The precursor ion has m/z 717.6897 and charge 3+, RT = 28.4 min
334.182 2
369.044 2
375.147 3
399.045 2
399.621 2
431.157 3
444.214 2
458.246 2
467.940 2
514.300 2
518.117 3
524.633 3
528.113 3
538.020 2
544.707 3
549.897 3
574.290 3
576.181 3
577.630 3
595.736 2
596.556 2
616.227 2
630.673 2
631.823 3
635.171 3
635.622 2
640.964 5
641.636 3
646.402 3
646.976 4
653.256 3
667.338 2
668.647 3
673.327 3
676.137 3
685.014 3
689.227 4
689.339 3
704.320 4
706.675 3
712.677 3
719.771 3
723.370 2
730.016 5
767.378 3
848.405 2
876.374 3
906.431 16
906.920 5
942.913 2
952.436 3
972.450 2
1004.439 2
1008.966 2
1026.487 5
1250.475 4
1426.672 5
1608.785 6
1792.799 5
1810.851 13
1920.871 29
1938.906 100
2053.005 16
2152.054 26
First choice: VLQDSYNALEKNSNDALEK 90%
Modified residues: none | Molecular formula: C91H147N25O35 | Calculated mass: 2150.0491 Da | Matched intensity: 46% | Cleavages seen: 8 of 18 | Protein match: Chemotaxis protein MotB (SAMN05444388_10823, A0A1M6PAU9)
Identified fragments:
1938.906 → y17
1920.871 → y17-18
1810.851 → y16
1608.785 → y14
1792.799 → y16-18
1026.487 → y18(2+)
646.976 → y17(3+)
574.290 → y10(2+)
689.339 → y6
723.370 → y13(2+)
848.405 → y15(2+)

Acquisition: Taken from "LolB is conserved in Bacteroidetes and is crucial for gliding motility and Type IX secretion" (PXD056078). The sample was taken from Flavobacterium johnsoniae. Peptides were produced with trypsin as the protease. Analysis was carried out on timsTOF Pro.